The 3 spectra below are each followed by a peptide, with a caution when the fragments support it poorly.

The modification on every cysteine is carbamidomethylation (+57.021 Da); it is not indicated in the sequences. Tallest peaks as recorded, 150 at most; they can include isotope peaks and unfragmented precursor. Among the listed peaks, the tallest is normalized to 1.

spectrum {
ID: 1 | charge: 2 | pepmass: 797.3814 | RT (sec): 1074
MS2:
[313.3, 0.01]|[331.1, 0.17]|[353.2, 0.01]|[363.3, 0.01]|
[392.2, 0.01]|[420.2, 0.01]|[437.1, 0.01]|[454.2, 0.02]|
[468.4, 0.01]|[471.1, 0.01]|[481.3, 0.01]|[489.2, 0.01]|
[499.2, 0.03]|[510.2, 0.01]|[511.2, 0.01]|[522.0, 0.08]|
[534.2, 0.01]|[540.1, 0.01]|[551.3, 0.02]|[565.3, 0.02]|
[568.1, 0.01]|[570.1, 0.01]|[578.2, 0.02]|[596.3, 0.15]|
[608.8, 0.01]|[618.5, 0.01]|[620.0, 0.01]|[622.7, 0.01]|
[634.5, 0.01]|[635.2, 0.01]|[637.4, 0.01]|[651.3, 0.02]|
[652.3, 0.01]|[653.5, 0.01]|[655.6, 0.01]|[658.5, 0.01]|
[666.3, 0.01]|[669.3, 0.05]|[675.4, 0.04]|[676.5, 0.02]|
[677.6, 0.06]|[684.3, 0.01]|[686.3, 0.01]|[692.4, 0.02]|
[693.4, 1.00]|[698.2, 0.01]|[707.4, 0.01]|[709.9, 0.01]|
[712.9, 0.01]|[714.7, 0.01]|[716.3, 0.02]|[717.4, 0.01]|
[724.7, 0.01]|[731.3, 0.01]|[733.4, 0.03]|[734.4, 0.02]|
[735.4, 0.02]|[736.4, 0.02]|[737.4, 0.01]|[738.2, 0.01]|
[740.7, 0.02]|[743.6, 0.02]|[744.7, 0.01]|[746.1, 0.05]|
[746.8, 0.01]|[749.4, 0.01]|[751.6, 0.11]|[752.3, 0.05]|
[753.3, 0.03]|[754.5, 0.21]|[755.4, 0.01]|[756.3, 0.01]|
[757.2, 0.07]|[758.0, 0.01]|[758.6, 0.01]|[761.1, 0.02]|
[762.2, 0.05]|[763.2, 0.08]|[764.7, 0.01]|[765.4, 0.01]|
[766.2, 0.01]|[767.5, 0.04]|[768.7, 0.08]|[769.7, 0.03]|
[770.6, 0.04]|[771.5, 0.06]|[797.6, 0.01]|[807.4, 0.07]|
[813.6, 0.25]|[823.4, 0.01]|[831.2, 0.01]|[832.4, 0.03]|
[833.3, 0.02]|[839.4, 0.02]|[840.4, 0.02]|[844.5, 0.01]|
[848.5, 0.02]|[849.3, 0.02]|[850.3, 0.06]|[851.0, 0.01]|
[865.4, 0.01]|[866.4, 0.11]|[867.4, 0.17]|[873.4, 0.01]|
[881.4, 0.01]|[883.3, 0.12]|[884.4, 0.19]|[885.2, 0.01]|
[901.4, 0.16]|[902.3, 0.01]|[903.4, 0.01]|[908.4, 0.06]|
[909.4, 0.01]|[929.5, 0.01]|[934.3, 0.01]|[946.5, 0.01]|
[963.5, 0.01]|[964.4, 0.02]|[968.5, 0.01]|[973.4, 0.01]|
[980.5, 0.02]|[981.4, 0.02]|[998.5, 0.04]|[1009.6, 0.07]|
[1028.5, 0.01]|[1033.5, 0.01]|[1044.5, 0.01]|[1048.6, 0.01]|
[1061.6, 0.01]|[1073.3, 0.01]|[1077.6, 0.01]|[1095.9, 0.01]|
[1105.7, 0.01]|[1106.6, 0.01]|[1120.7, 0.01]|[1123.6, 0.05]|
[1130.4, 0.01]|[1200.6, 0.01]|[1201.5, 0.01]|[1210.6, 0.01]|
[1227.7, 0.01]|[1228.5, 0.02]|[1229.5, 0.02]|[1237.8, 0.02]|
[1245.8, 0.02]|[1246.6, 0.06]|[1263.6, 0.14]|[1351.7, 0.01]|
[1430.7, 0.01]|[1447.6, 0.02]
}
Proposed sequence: GANNNNTTNPPPAPSK (confident)
Modified residues: none
Matched intensity: 48%
Backbone bonds with an ion: 10 of 15
Taxon: Mus musculus
Stretches of unproven order: P12-A13, P14-K16
Peak annotations: 331.1: y3+ | 499.2: y5+ | 596.3: y6+ | 669.3: b7-NH3+ | 675.4: y7-H2O+ | 676.5: y7-H2O+ iso1 | 693.4: y7+ | 733.4: y14++ | 768.7: y15++ | 807.4: y8+ | 883.3: b9-H2O+ | 884.4: b9-NH3+ | 901.4: b9+ | 902.3: b9+ iso1 | 908.4: y9+ | 909.4: y9+ iso1 | 980.5: b10-H2O+ | 998.5: b10+ | 1009.6: y10+ | 1123.6: y11+ | 1246.6: b13-NH3+ | 1263.6: b13+

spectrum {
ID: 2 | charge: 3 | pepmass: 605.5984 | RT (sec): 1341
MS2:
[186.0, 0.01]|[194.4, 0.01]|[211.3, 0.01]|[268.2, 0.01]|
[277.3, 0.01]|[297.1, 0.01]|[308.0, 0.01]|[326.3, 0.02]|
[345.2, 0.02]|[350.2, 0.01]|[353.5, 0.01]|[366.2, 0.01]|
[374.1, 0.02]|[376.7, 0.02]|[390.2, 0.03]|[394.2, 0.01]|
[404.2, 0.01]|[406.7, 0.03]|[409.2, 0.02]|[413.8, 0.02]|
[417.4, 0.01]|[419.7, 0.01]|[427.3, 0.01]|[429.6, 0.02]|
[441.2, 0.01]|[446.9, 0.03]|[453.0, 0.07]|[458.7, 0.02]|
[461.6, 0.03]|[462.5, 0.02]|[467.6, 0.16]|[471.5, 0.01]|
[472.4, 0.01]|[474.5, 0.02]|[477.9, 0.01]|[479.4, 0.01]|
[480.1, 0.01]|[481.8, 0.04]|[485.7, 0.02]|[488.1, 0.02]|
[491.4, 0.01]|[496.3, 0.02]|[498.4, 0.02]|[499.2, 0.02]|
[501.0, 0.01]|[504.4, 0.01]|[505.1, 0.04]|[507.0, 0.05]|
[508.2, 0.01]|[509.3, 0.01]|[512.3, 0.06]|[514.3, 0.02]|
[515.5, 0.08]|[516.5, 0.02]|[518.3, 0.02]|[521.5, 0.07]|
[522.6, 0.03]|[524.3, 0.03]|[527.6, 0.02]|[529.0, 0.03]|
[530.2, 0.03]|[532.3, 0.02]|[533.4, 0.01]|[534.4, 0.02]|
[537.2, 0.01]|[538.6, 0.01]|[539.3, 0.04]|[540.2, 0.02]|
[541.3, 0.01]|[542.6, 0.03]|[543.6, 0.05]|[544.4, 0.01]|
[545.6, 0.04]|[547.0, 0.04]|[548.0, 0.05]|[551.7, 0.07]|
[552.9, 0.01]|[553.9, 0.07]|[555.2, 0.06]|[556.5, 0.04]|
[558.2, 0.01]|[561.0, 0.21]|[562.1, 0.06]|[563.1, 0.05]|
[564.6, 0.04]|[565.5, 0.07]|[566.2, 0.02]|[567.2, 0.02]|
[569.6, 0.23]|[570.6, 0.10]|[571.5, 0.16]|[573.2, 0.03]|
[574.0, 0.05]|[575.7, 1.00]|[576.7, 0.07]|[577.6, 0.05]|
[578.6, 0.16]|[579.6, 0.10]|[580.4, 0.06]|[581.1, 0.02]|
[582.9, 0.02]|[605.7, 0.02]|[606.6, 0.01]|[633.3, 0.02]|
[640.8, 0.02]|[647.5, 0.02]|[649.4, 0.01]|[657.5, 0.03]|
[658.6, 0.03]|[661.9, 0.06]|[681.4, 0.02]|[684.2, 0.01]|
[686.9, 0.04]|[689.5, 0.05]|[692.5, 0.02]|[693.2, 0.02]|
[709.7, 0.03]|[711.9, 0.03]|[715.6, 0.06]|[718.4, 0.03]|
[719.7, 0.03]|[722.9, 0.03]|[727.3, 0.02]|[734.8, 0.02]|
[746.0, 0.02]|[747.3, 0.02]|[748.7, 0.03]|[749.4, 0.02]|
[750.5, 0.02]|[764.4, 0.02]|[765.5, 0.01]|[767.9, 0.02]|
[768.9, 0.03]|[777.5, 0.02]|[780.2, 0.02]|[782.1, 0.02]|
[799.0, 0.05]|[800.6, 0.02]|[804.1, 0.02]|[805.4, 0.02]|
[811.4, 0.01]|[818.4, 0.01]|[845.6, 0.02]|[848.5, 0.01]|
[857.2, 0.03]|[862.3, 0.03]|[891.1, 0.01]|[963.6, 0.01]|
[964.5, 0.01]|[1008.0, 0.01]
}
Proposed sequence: no peptide assigned

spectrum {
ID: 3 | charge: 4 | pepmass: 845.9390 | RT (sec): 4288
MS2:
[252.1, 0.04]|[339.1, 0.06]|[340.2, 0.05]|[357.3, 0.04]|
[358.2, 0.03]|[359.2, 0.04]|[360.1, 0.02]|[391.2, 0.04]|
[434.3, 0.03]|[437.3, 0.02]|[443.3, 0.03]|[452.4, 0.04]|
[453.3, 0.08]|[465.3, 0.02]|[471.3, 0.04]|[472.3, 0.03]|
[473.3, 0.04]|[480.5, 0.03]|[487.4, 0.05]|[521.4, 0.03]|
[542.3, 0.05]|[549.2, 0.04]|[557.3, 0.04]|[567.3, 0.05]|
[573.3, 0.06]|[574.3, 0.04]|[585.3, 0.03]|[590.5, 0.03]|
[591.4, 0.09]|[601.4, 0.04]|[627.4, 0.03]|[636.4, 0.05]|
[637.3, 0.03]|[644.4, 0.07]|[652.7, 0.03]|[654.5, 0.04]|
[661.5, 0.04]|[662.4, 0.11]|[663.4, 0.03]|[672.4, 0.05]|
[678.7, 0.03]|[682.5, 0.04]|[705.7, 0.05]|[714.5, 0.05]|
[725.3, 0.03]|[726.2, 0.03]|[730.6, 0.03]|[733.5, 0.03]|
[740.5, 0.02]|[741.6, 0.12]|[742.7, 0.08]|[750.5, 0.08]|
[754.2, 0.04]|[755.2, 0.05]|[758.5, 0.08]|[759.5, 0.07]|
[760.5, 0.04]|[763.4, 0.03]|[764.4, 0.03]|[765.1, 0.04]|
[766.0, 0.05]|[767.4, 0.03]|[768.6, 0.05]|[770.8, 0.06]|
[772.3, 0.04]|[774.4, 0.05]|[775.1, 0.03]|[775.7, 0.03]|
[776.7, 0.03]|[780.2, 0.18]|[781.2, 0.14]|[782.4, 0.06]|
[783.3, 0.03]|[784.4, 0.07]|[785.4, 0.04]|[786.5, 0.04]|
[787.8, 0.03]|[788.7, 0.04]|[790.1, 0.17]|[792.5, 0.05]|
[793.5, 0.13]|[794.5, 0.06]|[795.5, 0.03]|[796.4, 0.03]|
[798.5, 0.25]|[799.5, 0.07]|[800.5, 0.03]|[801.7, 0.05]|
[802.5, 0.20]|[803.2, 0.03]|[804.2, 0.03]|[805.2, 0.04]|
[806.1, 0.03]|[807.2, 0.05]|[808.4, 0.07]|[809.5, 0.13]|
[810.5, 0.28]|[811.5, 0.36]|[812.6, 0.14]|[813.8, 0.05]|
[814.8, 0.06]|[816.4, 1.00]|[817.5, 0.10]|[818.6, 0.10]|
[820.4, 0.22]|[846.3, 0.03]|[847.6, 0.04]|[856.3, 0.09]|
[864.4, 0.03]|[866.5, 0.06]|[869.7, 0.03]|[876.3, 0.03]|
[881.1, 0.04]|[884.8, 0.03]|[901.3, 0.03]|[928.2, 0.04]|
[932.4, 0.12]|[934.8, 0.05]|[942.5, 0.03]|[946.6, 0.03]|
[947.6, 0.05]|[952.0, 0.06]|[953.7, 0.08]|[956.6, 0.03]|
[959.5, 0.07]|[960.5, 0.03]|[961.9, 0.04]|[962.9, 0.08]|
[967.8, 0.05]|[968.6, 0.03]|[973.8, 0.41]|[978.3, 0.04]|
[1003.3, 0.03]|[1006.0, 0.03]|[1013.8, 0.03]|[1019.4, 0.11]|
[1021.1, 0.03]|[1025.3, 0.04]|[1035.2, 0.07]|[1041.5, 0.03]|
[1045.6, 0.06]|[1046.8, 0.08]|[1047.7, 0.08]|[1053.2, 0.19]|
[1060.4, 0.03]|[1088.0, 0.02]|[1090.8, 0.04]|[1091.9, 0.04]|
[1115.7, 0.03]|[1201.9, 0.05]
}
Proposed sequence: no confident match

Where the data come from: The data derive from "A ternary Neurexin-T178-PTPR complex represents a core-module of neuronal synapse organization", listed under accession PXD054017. Species in the dataset: Mus musculus and Rattus norvegicus. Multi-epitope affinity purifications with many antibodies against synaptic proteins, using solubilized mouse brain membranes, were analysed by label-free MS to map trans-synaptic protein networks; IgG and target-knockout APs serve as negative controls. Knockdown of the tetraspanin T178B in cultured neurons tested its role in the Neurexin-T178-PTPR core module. The sample: material: brain membrane fraction; genotype: HA-NLGN1 knock-in; treatment: affinity purification with anti-HA-NLGN1; method: Orbitrap Elite, CID top10. The proteins were cleaved with trypsin. These are CID spectra. Fragment m/z values are accurate only to about 0.5.